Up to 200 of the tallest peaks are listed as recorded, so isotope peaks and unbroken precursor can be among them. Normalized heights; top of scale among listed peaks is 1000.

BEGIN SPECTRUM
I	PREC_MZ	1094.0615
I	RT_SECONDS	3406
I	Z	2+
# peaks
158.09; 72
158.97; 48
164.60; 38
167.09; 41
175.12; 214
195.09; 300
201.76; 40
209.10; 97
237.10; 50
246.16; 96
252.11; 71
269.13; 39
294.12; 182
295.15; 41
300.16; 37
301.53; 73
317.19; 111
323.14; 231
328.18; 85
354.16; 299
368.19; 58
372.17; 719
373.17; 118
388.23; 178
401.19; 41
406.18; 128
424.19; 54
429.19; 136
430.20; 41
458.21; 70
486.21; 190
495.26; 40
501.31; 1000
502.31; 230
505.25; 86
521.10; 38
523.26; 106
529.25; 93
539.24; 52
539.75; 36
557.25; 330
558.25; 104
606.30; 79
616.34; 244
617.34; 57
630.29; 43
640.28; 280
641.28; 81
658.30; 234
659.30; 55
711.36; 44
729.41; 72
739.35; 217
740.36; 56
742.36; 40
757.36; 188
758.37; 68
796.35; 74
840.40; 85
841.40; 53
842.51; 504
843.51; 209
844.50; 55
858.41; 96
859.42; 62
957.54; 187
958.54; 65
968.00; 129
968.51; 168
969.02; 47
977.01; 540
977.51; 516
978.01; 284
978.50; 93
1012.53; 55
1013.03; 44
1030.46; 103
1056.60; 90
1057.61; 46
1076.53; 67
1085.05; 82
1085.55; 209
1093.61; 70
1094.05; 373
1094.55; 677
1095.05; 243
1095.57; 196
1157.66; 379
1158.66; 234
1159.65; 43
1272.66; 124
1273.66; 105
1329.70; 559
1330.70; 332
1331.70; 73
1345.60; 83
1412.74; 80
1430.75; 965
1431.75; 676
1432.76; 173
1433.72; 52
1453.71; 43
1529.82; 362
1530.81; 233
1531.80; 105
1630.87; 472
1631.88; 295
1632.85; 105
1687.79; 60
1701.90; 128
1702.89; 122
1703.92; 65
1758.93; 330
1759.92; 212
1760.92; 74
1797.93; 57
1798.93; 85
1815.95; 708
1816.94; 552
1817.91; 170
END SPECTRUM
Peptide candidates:
#1 YAHGGATVTGDTVDLLDLAAAR, probability 99%
Calculated mass: 2186.0968 Da; Precursor error: +5.3 ppm; Backbone bonds with an ion: 20 of 21
Ions assigned: [(158.09, "y1-NH3"), (167.09, "internal HG-CO"), (175.12, "y1"), (195.09, "internal HG"), (209.10, "internal AH"), (246.16, "y2"), (252.11, "internal HGG"), (300.16, "y3-NH3"), (317.19, "y3"), (323.14, "internal AHGG"), (354.16, "b3-H2O"), (372.17, "b3"), (373.17, "internal VTGD"), (388.23, "y4"), (401.19, "a4"), (429.19, "b4"), (458.21, "a5"), (486.21, "b5"), (501.31, "y5"), (502.31, "y5+i"), (529.25, "a6"), (539.24, "b6-H2O"), (557.25, "b6"), (558.25, "b6+i"), (616.34, "y6"), (617.34, "y6+i"), (640.28, "b7-H2O"), (641.28, "b7-H2O+i"), (658.30, "b7"), (659.30, "b7+i"), (739.35, "b8-H2O"), (740.36, "b8-H2O+i"), (757.36, "b8"), (758.37, "b8+i"), (840.40, "b9-H2O"), (841.40, "b9-H2O+i"), (842.51, "y8"), (843.51, "y8+i"), (858.41, "b9"), (957.54, "y9"), (958.54, "y9+i"), (968.00, "y20-H2O²⁺"), (968.51, "y20-H2O²⁺+i"), (969.02, "y20-H2O²⁺+2i"), (977.01, "y20²⁺"), (977.51, "y20²⁺+i"), (978.01, "y20²⁺+2i"), (1012.53, "y21²⁺"), (1013.03, "y21²⁺+i"), (1030.46, "b11"), (1056.60, "y10"), (1057.61, "y10+i"), (1085.05, "prec-H2O²⁺"), (1085.55, "prec-NH3²⁺"), (1094.05, "prec²⁺"), (1094.55, "prec²⁺+i"), (1157.66, "y11"), (1158.66, "y11+i"), (1272.66, "y12"), (1273.66, "y12+i"), (1329.70, "y13"), (1330.70, "y13+i"), (1331.70, "y13+2i"), (1345.60, "b14"), (1412.74, "y14-H2O"), (1430.75, "y14"), (1431.75, "y14+i"), (1432.76, "y14+2i"), (1529.82, "y15"), (1530.81, "y15+i"), (1630.87, "y16"), (1631.88, "y16+i"), (1701.90, "y17"), (1702.89, "y17+i"), (1758.93, "y18"), (1797.93, "y19-H2O"), (1798.93, "y19-NH3"), (1815.95, "y19")]

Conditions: Material from Streptomyces peucetius subsp. caesius was analysed. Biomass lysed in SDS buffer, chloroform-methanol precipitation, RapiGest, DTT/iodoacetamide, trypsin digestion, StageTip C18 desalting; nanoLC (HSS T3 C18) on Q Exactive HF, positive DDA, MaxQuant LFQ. The proteins had been digested by trypsin. Peptides were fragmented with HCD and the spectra were recorded on Q Exactive HF.